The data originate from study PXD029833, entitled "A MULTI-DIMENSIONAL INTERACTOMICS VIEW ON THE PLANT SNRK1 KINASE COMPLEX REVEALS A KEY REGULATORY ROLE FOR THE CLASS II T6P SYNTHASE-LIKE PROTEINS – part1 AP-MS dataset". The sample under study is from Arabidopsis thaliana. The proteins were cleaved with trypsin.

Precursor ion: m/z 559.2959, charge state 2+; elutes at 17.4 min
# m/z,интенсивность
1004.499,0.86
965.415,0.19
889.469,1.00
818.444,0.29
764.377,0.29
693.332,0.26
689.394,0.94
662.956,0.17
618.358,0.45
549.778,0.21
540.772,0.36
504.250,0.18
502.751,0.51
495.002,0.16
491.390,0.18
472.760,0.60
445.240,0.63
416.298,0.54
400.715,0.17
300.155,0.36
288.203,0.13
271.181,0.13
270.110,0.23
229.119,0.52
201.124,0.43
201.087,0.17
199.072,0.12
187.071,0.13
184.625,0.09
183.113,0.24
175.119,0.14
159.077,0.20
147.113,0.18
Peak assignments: 147.113 (y1), 416.298 (y3), 618.358 (y5), 689.394 (y6), 818.444 (y7), 889.469 (y8), 445.240 (y8(2+)), 1004.499 (y9), 502.751 (y9(2+)), 229.119 (b2), 300.155 (b3), 400.715 (y7-18(2+)), 201.124 (a2), 159.077 (int(AS)), 187.071 (int(DA)), 201.087 (int(AE))
Call: IDAEASDLRK - firm, 99%
Modifications: none
Elemental formula: C46H80N14O18
Bonds covered: 7 of 9
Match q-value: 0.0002
Precursor neutral mass: 1116.577 Da
Residues whose order the peaks leave open: S6-D7, L8-R9